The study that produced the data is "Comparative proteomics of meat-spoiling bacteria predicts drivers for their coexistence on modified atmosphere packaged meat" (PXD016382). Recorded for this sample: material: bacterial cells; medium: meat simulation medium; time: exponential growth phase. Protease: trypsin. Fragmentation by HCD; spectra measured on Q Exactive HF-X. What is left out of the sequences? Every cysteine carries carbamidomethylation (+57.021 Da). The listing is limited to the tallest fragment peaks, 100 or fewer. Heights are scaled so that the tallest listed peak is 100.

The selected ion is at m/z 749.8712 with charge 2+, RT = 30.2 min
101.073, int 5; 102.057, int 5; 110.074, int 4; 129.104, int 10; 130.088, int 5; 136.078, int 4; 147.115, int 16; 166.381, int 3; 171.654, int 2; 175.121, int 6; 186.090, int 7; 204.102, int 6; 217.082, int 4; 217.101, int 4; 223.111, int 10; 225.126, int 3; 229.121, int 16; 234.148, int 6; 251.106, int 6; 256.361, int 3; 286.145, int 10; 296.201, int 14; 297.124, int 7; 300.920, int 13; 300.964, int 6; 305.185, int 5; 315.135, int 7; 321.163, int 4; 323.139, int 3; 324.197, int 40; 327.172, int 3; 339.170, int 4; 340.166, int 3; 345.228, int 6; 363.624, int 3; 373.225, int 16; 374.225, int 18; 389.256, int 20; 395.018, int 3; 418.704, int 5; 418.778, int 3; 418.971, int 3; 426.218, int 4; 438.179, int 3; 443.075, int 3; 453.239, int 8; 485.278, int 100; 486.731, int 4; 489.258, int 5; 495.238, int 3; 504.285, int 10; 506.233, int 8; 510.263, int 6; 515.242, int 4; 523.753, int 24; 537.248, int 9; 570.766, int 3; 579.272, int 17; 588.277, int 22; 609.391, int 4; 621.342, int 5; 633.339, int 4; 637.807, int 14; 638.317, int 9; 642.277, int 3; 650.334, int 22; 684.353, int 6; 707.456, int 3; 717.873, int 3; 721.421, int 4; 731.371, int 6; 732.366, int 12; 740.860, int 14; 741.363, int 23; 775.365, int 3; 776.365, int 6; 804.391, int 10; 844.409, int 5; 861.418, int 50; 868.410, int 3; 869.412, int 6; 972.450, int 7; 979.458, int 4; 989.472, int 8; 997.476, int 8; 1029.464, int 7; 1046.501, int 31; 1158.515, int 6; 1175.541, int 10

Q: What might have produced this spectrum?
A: [-17.0265]-QLVEGQGGNEDGGKK, 0.99

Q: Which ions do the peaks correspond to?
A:
101.073,immonium Q
102.057,immonium E
129.104,y1-H2O
130.088,y1-NH3
147.115,y1
186.090,int GQ
225.126,b2
229.121,int VE
286.145,int VEG
296.201,a3
297.124,int EGQ-H2O
315.135,int EGQ
324.197,b3
389.256,y4
453.239,b4
486.731,y10-NH3(2+)
495.238,y10(2+)
504.285,y5
510.263,b5
515.242,y11-NH3(2+)
523.753,y11(2+)
579.272,y12-H2O(2+)
588.277,y12(2+)
637.807,y13(2+)
638.317,b6
740.860,precursor-H2O(2+)
741.363,precursor-NH3(2+)
804.391,y8
861.418,y9
972.450,y10-NH3
989.472,y10
1029.464,y11-NH3
1046.501,y11
1158.515,y12-NH3
1175.541,y12

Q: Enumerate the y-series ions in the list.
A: y1, y4, y5, y8, y9, y10, y11, y12 and y13.

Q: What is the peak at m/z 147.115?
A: m/z 147.115, ion y1, the last residue (K), charge 1+.

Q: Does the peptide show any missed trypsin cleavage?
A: 1 altogether: after K14.